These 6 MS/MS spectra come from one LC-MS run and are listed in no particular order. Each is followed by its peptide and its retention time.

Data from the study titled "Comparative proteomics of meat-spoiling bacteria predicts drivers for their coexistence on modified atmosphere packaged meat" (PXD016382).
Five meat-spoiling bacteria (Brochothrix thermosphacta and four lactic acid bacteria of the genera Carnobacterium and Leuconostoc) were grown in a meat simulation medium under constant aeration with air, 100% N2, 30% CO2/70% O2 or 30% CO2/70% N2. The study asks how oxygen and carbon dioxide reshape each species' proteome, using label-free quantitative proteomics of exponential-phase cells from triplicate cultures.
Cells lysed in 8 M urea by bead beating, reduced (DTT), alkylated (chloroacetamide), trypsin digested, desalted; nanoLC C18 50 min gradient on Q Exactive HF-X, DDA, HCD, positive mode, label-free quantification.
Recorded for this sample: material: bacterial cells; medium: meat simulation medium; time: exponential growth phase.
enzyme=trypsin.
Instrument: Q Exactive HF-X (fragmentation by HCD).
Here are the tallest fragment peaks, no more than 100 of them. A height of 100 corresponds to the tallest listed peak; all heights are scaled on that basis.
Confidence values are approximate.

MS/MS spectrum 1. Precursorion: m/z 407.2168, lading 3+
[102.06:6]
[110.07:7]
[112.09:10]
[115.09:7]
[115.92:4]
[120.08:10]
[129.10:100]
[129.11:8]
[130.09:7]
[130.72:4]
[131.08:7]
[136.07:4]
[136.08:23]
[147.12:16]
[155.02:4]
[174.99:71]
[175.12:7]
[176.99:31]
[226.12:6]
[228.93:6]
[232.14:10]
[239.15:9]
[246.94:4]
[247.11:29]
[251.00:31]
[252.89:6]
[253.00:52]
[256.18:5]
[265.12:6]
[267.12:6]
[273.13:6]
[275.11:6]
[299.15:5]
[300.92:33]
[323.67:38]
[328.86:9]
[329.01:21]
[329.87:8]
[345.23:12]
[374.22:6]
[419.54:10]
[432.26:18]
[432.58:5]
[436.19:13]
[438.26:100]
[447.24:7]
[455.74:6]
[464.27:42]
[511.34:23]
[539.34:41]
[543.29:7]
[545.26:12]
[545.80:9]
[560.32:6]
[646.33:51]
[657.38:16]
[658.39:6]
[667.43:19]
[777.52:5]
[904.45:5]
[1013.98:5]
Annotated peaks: 175.12 [y1+ +R] | 232.14 [y2+ +G] | 345.23 [y3+ +I] | 432.26 [y4+ +S] | 560.32 [y5+ +Q] | 657.38 [y6+ +P] | 464.27 [y8++ +NR] | 545.80 [y9++ +Y] | 543.29 [y5-NH3+] | 455.74 [y8-NH3++] | 275.11 [b2-H2O+] | 545.26 [b4-H2O+] | 273.13 [b4-H2O++] | 102.06 [a1+] | 265.12 [a2+] | 112.09 [immonium R-NH3] | 129.11 [immonium R] | 136.08 [immonium Y]
Top candidate: EYNRPQSIGR (confidence 99%)
RT: 26.0 min

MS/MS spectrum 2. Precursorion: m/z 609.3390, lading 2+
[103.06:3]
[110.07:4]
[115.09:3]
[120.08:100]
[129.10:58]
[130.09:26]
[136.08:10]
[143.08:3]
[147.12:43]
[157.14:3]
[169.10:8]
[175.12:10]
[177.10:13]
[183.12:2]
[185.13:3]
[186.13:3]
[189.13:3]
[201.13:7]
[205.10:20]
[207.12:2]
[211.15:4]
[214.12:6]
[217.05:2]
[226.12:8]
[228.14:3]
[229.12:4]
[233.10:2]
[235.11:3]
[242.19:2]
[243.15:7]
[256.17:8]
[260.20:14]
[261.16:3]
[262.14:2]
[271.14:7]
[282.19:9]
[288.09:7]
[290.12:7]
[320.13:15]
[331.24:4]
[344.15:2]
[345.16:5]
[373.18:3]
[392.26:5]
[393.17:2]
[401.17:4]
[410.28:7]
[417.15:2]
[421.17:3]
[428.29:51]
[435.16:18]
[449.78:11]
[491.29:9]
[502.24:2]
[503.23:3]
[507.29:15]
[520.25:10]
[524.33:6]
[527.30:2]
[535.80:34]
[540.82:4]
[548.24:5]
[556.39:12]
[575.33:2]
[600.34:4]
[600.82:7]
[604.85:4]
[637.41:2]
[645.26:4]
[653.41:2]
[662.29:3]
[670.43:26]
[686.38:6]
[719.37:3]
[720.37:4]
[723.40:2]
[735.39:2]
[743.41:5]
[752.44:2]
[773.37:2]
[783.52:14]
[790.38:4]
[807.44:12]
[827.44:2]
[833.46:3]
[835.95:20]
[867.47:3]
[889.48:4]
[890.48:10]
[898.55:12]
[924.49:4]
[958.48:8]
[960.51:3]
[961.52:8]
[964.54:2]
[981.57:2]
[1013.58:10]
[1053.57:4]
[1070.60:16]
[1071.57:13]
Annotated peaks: 147.12 [y1+ +K] | 260.20 [y2+ +I] | 331.24 [y3+ +A] | 428.29 [y4+ +P] | 556.39 [y5+ +K] | 670.43 [y6+ +N] | 783.52 [y7+ +L] | 392.26 [y7++] | 898.55 [y8+ +D] | 449.78 [y8++] | 1013.58 [y9+ +D] | 507.29 [y9++] | 1070.60 [y10+ +G] | 535.80 [y10++] | 205.10 [b2+ +FG] | 320.13 [b3+ +D] | 435.16 [b4+ +D] | 548.24 [b5+ +L] | 662.29 [b6+ +N] | 790.38 [b7+ +K] | 958.48 [b9+ +PA] | 129.10 [y1-H2O+] | 130.09 [y1-NH3+] | 242.19 [y2-H2O+] | 410.28 [y4-H2O+] | 653.41 [y6-NH3+] | 1053.57 [y10-NH3+] | 527.30 [y10-NH3++] | 417.15 [b4-H2O+] | 645.26 [b6-NH3+] | 177.10 [a2+] | 520.25 [a5+] | 600.34 [parent-H2O++] | 600.82 [parent-NH3++] | 157.14 [int AI-CO] | 169.10 [int PA] | 185.13 [int AI] | 201.13 [int DL-CO] | 228.14 [int LN] | 229.12 [int DL] | 243.15 [int NK] | 282.19 [int PAI] | 288.09 [int GDD] | 401.17 [int GDDL] | 120.08 [immonium F]
Top candidate: FGDDLNKPAIK (confidence 99%)
RT: 42.5 min

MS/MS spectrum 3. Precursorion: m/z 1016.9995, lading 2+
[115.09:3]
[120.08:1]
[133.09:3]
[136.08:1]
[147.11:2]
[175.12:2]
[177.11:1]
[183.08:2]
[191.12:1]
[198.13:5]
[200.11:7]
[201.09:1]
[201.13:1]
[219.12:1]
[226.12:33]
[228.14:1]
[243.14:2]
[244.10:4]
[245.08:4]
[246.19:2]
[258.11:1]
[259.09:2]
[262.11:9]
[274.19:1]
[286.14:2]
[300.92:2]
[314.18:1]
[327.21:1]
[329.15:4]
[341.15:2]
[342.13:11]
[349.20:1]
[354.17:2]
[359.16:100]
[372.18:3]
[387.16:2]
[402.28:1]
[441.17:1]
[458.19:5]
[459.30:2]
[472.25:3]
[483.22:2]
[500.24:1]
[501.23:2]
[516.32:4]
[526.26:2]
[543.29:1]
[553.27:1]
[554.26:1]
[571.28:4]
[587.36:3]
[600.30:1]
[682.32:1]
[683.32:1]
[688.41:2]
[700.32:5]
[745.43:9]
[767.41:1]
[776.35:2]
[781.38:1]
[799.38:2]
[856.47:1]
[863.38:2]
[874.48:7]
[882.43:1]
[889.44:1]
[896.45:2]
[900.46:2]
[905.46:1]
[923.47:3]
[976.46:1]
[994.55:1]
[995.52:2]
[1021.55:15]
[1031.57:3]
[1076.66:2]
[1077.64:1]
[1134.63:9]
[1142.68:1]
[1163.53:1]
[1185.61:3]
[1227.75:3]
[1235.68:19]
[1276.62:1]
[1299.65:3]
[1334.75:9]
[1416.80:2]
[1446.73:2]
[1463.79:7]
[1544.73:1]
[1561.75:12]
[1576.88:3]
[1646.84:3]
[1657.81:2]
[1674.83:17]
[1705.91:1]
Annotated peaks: 262.11 [y2+ +QD] | 359.16 [y3+ +P] | 472.25 [y4+ +I] | 286.14 [b3+ +GLD] | 923.47 [b9+] | 1185.61 [b11+ +VY] | 1299.65 [b12+ +N] | 1446.73 [b13+ +F] | 1561.75 [b14+ +D] | 781.38 [b14++] | 1674.83 [b15+ +I] | 244.10 [y2-H2O+] | 245.08 [y2-NH3+] | 341.15 [y3-H2O+] | 342.13 [y3-NH3+] | 905.46 [b9-H2O+] | 1544.73 [b14-NH3+] | 1657.81 [b15-NH3+] | 1646.84 [a15+] | 198.13 [int PQ-CO] | 201.13 [int IS] | 226.12 [int PQ] | 120.08 [immonium F] | 136.08 [immonium Y]
Top candidate: GLDISNVSHVYNFDIPQD (confidence 99%)
RT: 56.7 min

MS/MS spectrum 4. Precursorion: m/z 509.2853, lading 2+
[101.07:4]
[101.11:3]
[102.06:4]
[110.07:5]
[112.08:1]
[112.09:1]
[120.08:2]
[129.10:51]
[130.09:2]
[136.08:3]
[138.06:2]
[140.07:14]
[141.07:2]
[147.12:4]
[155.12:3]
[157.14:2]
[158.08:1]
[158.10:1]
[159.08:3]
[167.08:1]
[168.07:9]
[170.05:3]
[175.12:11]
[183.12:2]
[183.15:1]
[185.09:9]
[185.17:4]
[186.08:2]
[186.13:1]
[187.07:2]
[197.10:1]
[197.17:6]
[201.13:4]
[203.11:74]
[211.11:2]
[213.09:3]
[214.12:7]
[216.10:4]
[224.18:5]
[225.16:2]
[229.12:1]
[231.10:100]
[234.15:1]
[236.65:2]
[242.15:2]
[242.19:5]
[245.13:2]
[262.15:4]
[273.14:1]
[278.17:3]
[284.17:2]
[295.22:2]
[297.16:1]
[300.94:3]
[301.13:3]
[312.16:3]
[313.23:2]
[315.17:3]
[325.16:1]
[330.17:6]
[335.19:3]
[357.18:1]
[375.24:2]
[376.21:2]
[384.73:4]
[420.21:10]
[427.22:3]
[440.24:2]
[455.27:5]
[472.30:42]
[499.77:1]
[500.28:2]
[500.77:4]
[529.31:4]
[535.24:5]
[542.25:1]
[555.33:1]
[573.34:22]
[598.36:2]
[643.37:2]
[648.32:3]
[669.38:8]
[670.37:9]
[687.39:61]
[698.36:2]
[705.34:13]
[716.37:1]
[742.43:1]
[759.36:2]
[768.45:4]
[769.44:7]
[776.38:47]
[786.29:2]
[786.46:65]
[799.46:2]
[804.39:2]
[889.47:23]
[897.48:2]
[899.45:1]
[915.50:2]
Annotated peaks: 175.12 [y1+ +R] | 420.21 [y3+ +MN] | 535.24 [y4+ +D] | 648.32 [y5+ +I] | 705.34 [y6+ +G] | 776.38 [y7+ +A] | 889.47 [y8+ +L] | 242.19 [b2+ +KL] | 313.23 [b3+ +A] | 598.36 [b6+ +GID] | 158.10 [y1-NH3+] | 759.36 [y7-NH3+] | 224.18 [b2-H2O+] | 225.16 [b2-NH3+] | 295.22 [b3-H2O+] | 101.11 [a1+] | 500.28 [parent-H2O++] | 500.77 [parent-NH3++] | 112.09 [immonium R-NH3]
Top candidate: KLAGIDMNR (confidence 99%)
Looks chimeric with: TEVNTPLSR [z=2] - 231.10 [b2+] | 262.15 [y2+] | 330.17 [b3+] | 375.24 [y3+] | 472.30 [y4+] | 573.34 [y5+] | 687.39 [y6+] | 786.46 [y7+] | 915.50 [y8+]
RT: 33.2 min

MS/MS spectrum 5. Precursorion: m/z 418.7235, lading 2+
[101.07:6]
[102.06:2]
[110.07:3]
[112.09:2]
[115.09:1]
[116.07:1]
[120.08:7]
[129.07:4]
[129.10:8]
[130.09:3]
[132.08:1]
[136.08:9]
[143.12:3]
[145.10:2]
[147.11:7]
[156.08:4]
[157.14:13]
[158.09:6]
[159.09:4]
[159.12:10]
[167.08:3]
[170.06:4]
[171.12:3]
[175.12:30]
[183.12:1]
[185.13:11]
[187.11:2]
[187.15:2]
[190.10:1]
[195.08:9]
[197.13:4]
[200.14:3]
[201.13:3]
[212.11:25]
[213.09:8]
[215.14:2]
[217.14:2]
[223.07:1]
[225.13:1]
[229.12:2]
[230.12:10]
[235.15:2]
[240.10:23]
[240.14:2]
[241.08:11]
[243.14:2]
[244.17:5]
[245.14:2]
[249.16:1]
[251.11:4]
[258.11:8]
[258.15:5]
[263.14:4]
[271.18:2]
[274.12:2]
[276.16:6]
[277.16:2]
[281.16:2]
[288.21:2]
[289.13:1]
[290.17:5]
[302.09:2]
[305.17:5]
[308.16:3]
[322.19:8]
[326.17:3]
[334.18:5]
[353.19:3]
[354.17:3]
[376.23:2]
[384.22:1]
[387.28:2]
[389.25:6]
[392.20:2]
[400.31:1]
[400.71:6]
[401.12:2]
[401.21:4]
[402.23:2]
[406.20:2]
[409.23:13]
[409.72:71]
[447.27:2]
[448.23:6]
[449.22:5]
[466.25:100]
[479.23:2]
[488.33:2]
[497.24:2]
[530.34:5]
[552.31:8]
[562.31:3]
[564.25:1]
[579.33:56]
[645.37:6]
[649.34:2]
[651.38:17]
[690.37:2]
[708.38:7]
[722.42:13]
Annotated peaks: 175.12 [y1+ +R] | 322.19 [y2+ +F] | 409.23 [y3+ +S] | 466.25 [y4+ +G] | 579.33 [y5+ +I] | 290.17 [y5++] | 708.38 [y6+ +E] | 258.11 [b2+ +QE] | 158.09 [y1-NH3+] | 305.17 [y2-NH3+] | 392.20 [y3-NH3+] | 448.23 [y4-H2O+] | 449.22 [y4-NH3+] | 562.31 [y5-NH3+] | 281.16 [y5-H2O++] | 690.37 [y6-H2O+] | 240.10 [b2-H2O+] | 241.08 [b2-NH3+] | 353.19 [b3-H2O+] | 354.17 [b3-NH3+] | 497.24 [b5-H2O+] | 101.07 [a1+] | 230.12 [a2+] | 409.72 [parent-H2O++] | 143.12 [int IG-CO] | 171.12 [int IG] | 215.14 [int EI-CO] | 225.13 [int EI-H2O] | 240.14 [int IGS-H2O] | 243.14 [int EI] | 258.15 [int IGS] | 102.06 [immonium E] | 112.09 [immonium R-NH3] | 120.08 [immonium F]
Top candidate: QEIGSFR (confidence 99%)
RT: 40.2 min

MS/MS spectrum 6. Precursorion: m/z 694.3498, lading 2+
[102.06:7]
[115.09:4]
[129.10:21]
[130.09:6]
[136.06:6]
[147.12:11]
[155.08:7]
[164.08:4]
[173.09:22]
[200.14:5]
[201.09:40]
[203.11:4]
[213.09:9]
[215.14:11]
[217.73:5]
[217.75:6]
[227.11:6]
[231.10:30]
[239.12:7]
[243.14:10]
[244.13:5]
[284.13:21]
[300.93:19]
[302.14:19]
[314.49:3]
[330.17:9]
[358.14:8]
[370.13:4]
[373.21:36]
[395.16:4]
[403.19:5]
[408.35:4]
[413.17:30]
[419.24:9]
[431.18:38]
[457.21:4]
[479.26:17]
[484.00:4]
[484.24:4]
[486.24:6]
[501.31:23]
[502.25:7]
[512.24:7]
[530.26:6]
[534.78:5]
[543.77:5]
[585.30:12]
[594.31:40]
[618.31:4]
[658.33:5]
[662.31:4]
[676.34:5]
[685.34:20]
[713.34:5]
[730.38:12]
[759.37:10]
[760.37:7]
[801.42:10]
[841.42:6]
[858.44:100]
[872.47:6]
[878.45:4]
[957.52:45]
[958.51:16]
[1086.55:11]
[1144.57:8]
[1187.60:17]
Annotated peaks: 147.12 [y1+ +K] | 373.21 [y3+ +PE] | 501.31 [y4+ +K] | 730.38 [y6+ +ND] | 801.42 [y7+ +A] | 858.44 [y8+ +G] | 957.52 [y9+ +V] | 479.26 [y9++] | 1086.55 [y10+ +E] | 1187.60 [y11+ +T] | 594.31 [y11++] | 201.09 [b2+ +AE] | 302.14 [b3+ +T] | 431.18 [b4+ +E] | 530.26 [b5+ +V] | 129.10 [y1-H2O+] | 130.09 [y1-NH3+] | 841.42 [y8-NH3+] | 534.78 [y10-H2O++] | 585.30 [y11-H2O++] | 284.13 [b3-H2O+] | 413.17 [b4-H2O+] | 512.24 [b5-H2O+] | 173.09 [a2+] | 403.19 [a4+] | 685.34 [parent-H2O++] | 213.09 [int ET-H2O] | 227.11 [int PE] | 231.10 [int ET] | 244.13 [int DK] | 330.17 [int TEV] | 358.14 [int GAND] | 102.06 [immonium E]
Top candidate: AETEVGANDKPEK (confidence 99%)
RT: 26.7 min